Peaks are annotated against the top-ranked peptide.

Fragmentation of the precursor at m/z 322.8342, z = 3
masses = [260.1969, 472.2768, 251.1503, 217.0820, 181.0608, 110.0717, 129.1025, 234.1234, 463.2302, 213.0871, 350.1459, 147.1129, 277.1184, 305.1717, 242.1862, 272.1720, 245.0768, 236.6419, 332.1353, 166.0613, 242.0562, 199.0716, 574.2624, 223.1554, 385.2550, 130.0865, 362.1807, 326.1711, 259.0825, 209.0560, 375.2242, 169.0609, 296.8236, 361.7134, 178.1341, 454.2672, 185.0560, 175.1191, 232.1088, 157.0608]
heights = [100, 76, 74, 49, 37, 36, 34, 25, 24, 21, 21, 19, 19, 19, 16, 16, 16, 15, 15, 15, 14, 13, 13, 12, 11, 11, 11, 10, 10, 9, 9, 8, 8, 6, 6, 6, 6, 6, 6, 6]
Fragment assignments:
ion	m/z
y1 +K	147.11
y2 +L	260.20
y3 +D	375.22
y4 +P	472.28
y4++	236.64
y5++ +H	305.17
y6++ +L	361.71
b2 +DE	245.08
y1-H2O	129.10
y1-NH3	130.09
y2-H2O	242.19
y4-H2O	454.27
b5-H2O	574.26
a2	217.08
int. PD	213.09
int. LH-CO	223.16
int. LH	251.15
int. PDL	326.17
int. HPD	350.15
int. LHPD	463.23
Imm-H	110.07
Assignment: DELHPDLK - high, 99%
Calculated mass: 965.4818 Da | Precursor mass error: -1.1 ppm | Share of listed intensity explained: 71% | Cleavages seen: 6 of 7 | Protein's organism: Homo sapiens | Neutral mass: 965.481 Da | Residues the ladder does not order: D1-E2

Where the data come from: The sample derives from Homo sapiens. Precursors were fragmented using HCD.